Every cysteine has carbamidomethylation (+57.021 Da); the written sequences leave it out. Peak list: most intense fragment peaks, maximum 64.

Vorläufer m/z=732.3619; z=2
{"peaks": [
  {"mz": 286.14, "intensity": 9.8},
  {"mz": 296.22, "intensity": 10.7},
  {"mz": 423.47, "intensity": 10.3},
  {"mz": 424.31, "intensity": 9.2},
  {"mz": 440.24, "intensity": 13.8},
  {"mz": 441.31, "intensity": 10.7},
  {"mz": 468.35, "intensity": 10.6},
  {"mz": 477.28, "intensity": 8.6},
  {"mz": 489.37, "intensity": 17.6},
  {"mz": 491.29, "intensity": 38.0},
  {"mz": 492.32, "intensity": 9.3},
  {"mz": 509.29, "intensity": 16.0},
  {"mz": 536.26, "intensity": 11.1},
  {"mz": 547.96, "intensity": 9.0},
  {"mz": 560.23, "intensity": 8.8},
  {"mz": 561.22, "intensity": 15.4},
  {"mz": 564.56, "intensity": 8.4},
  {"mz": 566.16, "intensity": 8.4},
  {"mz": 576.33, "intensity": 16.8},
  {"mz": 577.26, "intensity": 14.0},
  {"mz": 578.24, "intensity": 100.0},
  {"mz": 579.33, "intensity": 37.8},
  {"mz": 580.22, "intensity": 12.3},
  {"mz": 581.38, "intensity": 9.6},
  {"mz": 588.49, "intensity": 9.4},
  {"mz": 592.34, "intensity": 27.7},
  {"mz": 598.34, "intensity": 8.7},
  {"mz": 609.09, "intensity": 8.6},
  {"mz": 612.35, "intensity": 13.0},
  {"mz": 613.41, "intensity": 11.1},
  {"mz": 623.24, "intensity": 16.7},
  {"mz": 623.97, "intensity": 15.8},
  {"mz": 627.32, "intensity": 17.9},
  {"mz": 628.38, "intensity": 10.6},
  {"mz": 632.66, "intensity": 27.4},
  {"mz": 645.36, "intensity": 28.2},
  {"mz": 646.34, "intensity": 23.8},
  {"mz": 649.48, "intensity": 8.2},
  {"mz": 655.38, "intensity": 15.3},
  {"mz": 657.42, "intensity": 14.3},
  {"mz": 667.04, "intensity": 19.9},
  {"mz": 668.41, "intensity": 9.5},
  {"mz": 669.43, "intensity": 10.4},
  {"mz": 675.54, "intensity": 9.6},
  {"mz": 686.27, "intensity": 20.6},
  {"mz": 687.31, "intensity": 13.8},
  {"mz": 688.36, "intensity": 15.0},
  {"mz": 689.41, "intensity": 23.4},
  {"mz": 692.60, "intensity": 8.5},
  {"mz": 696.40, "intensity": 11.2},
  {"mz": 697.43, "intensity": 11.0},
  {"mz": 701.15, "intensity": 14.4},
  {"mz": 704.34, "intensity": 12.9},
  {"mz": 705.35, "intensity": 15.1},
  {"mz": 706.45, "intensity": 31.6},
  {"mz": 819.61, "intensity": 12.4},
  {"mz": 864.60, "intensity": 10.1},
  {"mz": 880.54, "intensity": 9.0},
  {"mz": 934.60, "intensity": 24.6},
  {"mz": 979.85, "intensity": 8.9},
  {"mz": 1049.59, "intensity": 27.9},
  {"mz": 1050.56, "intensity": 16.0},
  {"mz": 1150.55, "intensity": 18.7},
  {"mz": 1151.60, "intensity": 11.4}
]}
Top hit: LSLTDDINTTNEK
Assignment confidence: near certain
Modifications: none | Molecular formula: C60H102N16O26 | Error: -4.0 ppm | Bonds covered: 7 of 12 | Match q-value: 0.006 | Source protein: aspartate--tRNA ligase (TCDM_08491, V5AS93) | Protein's organism: Trypanosoma cruzi | Order not shown by the fragments: L1-L3, T10-K13
Peaks accounted for: 296.22: b3-H2O; 491.29: y4; 492.32: y4 M+1; 592.34: y5; 627.32: b6-H2O; 645.36: b6; 688.36: y6-H2O; 706.45: y6; 934.60: y8; 1049.59: y9; 1050.56: y9 M+1; 1150.55: y10; 1151.60: y10 M+1

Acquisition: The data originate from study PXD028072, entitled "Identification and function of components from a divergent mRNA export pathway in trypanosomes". The biological material was derived from Trypanosoma cruzi Dm28c. Sample details: strain: Dm28c; treatment: pull-down bait TceIF4AIII. For digestion, trypsin was used. Mass spectrometer used: LTQ Orbitrap XL ETD. Low-resolution MS/MS; allow 0.5 m/z on fragment masses.